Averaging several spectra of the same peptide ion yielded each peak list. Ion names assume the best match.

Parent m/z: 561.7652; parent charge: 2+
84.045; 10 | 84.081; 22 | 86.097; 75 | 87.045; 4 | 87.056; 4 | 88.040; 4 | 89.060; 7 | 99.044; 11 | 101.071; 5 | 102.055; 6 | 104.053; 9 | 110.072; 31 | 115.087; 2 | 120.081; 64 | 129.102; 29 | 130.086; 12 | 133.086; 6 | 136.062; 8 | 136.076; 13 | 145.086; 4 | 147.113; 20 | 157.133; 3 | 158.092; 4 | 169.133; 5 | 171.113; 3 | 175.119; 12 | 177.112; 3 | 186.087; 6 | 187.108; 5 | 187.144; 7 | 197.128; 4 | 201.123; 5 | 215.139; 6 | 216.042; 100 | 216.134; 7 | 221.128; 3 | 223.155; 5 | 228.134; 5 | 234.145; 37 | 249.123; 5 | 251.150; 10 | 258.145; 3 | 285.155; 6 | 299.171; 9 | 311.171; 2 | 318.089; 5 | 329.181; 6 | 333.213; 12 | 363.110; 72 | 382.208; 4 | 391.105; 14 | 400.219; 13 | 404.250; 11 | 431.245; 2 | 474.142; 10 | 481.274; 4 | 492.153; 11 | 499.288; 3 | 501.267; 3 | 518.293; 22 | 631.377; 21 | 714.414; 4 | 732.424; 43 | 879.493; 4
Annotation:
147.113 → y1
234.145 → y2
333.213 → y3
404.250 → y4
518.293 → y5
631.377 → y6
732.424 → y7
879.493 → y8
391.105 → b2
492.153 → b3
129.102 → y1-H2O
130.086 → y1-NH3
216.134 → y2-H2O
501.267 → y5-NH3
714.414 → y7-H2O
431.245 → y8-H2O^2+
474.142 → b3-H2O
216.042 → a1
363.110 → a2
158.092 → int(NA-CO)
171.113 → int(AV)
186.087 → int(NA)
187.108 → int(VS)
187.144 → int(TL-CO)
197.128 → int(TL-H2O)
215.139 → int(TL)
221.128 → int(FT-CO)
228.134 → int(LN)
249.123 → int(FT)
258.145 → int(AVS)
285.155 → int(NAV)
299.171 → int(LNA)
311.171 → int(TLN-H2O)
329.181 → int(TLN)
400.219 → int(TLNA)
84.081 → immonium K-NH3
86.097 → immonium L/I
87.056 → immonium N
120.081 → immonium F
136.076 → immonium Y
Candidates:
1. Y(+79.97)FTLNAVSK (prob. 0.99)
Mods: phosphorylation on Y1
Calculated mass: 1121.5158 Da
Cleavages seen: 8 of 8
Species: Escherichia coli

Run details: Source species: Escherichia coli. Precursors were fragmented using HCD.